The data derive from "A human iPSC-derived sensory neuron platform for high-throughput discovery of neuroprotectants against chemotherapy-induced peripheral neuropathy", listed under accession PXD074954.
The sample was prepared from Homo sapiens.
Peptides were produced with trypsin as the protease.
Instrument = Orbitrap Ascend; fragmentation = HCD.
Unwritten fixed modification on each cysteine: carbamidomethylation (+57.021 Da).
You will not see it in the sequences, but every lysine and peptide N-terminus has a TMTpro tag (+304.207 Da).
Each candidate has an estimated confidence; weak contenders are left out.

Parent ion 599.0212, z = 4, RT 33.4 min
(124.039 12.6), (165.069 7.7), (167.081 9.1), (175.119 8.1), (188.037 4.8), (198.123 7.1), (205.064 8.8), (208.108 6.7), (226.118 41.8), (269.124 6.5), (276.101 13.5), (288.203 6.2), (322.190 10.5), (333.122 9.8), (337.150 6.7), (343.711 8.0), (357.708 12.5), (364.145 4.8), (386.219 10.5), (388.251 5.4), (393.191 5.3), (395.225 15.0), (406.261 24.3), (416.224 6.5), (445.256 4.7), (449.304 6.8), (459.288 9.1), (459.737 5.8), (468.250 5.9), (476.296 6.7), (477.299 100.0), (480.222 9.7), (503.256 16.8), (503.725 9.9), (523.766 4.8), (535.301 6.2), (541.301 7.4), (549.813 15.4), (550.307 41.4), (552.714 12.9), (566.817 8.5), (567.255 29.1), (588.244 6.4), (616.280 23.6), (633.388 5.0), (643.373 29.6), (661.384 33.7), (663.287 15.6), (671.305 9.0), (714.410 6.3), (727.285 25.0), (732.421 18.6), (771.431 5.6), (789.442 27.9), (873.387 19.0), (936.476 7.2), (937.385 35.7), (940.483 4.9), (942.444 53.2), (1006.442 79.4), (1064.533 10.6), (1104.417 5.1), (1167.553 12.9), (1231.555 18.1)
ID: TAPSAGM[Oxidation]QPQPS[Phospho]LCSSAM[Oxidation]R 99%
Elemental formula: C87[13C]7H159N26[15N]2O36PS3
Calculated mass: 2392.0547 Da
Backbone bonds with an ion: 13 of 18
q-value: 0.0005
Organism: Homo sapiens
Stretches of unproven order: P3-S4, P9-Q10, P11-L13, A17-M18
Annotated peaks: y1 (175.119) | internal QP-CO (198.123) | internal GM[Oxidation] (205.064) | internal QP (226.118) | internal M[Oxidation]Q (276.101) | internal GM[Oxidation]Q (333.122) | y6^2+ (364.145) | y3 (393.191) | b1 (406.261) | y4-CH4SO (416.224) | a2 (449.304) | b2-H2O (459.288) | b2 (477.299) | y4 (480.222) | y5-CH4SO (503.256) | y9-H3PO4^2+ (503.725) | y9^2+ (552.714) | y5 (567.255) | internal PSAGM[Oxidation]Q (588.244) | y11-H3PO4^2+ (616.280) | a4 (633.388) | b4-H2O (643.373) | b4 (661.384) | y6-CH4SO (663.287) | b5-H2O (714.410) | y6 (727.285) | b5 (732.421) | b6-H2O (771.431) | b6 (789.442) | b7 (936.476) | y9-H3PO4 (1006.442) | b8 (1064.533) | y9 (1104.417) | y11-H3PO4 (1231.555)